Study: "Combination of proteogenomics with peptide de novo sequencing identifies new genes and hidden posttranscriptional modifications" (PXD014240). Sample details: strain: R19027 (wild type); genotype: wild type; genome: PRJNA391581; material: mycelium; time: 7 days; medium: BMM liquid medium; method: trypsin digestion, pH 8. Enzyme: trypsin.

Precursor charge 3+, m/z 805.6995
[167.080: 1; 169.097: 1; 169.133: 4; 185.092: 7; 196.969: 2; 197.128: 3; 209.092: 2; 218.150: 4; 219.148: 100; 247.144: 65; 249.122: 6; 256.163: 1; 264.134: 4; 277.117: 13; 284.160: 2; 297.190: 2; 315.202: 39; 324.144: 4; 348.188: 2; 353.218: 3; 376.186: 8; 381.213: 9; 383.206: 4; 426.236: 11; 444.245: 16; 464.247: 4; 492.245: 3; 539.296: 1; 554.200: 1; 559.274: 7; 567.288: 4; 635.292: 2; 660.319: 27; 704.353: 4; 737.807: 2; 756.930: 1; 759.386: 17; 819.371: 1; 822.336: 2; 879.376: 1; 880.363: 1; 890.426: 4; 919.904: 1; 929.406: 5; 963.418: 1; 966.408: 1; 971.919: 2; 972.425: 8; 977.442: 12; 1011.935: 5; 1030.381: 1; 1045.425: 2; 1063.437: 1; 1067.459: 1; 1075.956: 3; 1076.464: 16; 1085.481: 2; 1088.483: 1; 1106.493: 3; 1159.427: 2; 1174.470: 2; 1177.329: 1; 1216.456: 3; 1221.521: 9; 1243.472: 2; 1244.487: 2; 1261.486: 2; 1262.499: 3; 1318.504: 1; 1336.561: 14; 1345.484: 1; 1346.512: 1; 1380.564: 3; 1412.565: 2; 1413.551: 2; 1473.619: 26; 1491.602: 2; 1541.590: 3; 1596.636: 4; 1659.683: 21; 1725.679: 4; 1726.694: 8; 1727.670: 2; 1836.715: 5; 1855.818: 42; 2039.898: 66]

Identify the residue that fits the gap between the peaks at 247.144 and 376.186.
That is a gap of 129.042, so it matches glutamate (E) (residue mass 129.043).

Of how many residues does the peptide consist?
Residues: 21.

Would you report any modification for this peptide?
None to report.

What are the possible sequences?
VFEPSPVWHDDESMVTDEPAK
Certainty: 0.99

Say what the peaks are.
y2 +AK (218.150), y3 +P (315.202), y4 +E (444.245), y5 +D (559.274), y6 +T (660.319), y7 +V (759.386), y8 +M (890.426), y10 +ES (1106.493), y11 +D (1221.521), y12 +D (1336.561), y13 +H (1473.619), y14 +W (1659.683), y16 +PV (1855.818), y17 2+ +S (971.919), y18 +P (2039.898), b2 +VF (247.144), b3 +E (376.186), y3-H2O (297.190), y4-H2O (426.236), y10-H2O (1088.483), y17-NH3 2+ (963.418), y18-NH3 2+ (1011.935), y19-H2O 2+ (1075.956), y19-NH3 2+ (1076.464), b16-H2O 2+ (919.904), a2 (219.148), a3 (348.188), internal PS-H2O (167.080), internal PA (169.097), internal PV-CO (169.133), internal PS (185.092), internal PV (197.128), internal FE-CO (249.122), internal FE (277.117), internal SPV (284.160), internal WH (324.144), internal PSPV (381.213), internal PVW (383.206), internal WHDD (554.200), internal PSPVW (567.288), internal PVWHD (635.292), internal PSPVWH (704.353)

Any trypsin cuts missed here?
The peptide contains none.

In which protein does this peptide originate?
Protein BZZ1 (SMACR_03228, A0A8S8ZU97), residues 294 to 314.

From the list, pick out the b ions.
b2 and b3.

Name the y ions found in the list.
y2, y3, y4, y5, y6, y7, y8, y10, y11, y12, y13, y14, y16, y17 and y18.